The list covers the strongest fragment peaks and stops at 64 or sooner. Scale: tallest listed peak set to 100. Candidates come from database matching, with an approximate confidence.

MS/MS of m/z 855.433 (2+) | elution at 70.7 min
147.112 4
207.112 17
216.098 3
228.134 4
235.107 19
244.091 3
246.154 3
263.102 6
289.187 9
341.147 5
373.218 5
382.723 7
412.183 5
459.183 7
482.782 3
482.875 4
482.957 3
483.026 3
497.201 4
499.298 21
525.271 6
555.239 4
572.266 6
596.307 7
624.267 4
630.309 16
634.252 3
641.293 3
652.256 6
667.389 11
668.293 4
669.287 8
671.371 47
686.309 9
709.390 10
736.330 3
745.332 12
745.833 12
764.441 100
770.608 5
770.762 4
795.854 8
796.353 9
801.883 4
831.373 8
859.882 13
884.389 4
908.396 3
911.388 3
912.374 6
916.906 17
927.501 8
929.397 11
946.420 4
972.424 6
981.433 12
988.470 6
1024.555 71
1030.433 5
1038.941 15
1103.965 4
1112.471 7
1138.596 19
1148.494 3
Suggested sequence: LNTNENPYPPAPGVAR
Match probability: 99%
Runners-up: none in contention
Monoisotopic mass: 1708.8533 Da; Intensity explained: 47%; Protein match: histidinol-phosphate transaminase (CLOSTASPAR_03206, C0D1R7); Protein positions: 28-43; Order taken from the database: L1-N2, T3-E5, P10-A11, P12-V14, A15-R16
Fragment assignments: 216.098 internal NT | 228.134 b2 | 244.091 internal NE | 246.154 y2 | 341.147 internal ENP | 382.723 y8 2+ | 459.183 internal NTNE | 499.298 y5 | 555.239 b5-NH3 | 572.266 b5 | 667.389 y7 | 668.293 b6-H2O | 669.287 b6-NH3 | 686.309 b6 | 764.441 y8 | 927.501 y9 | 929.397 b8-NH3 | 946.420 b8 | 1024.555 y10 | 1138.596 y11

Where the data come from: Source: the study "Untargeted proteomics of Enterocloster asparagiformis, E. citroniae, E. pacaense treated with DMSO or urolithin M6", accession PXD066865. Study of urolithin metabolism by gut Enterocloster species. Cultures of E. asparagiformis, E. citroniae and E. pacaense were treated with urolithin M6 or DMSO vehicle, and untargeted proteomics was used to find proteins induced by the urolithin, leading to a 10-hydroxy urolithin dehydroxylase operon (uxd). Experimental condition: material: cell lysate; treatment: vehicle (DMSO); time: 4 h. Proteins were subjected to digestion with trypsin. Analysis was carried out on Orbitrap Fusion.